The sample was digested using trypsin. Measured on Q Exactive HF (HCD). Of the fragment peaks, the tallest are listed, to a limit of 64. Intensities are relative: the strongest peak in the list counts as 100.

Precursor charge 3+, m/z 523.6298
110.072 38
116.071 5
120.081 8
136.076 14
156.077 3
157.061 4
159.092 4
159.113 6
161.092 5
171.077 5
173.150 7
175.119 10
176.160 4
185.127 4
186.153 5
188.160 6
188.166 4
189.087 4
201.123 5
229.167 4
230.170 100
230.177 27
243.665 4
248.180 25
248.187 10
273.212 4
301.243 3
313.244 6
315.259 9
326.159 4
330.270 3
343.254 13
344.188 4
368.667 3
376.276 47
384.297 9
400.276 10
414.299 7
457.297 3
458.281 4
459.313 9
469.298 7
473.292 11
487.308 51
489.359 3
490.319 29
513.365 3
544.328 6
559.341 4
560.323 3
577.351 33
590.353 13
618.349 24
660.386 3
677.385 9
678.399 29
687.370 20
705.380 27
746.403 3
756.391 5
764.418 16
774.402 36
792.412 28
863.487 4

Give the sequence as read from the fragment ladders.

Precursor m/z = 523.6298, charge = 3+, neutral mass = 1567.868 Da.

y series, reading in from the C-terminus, initial value water plus a proton (19.018):
y1 376.276: +357.258 = K(+229.16)
y2 490.319: +114.043 = N
y3 577.351: +87.032 = S
y4 678.399: +101.048 = T
Final y -> MH+: 890.48 = an unread stretch

Reading from the N-terminal end, the b series starts at a proton (1.007):
b1 343.254: +342.247 = L/I with the terminal +229.16
b2 400.276: +57.022 = G
b3 487.308: +87.032 = S
b4 618.349: +131.041 = M
b5 705.380: +87.031 = S
b6 792.412: +87.032 = S

Joining the ladders at b 792.412 and y 678.399: 99.07 = V

The match is (+229.16)-IGSMSSVTSNK(+229.16) (calculated mass 1567.865 Da). The steps do not tell L from I, so the letters chosen there are not shown by the ladders.

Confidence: secure, 99%
Peak labels:
mz,ion
230.170,cleaved tag
487.308,b3
376.276,y1
774.402,b6-18
577.351,y3
490.319,y2
678.399,y4
792.412,b6
705.380,b5
618.349,b4
687.370,b5-18
764.418,a6
590.353,a4
343.254,b1
473.292,y2-17
400.276,b2
315.259,a1
677.385,a5
459.313,a3
469.298,b3-18
201.123,internal-VT
161.092,internal-TS-28
171.077,internal-TS-18
559.341,y3-18
189.087,internal-TS
660.386,y4-18
560.323,y3-17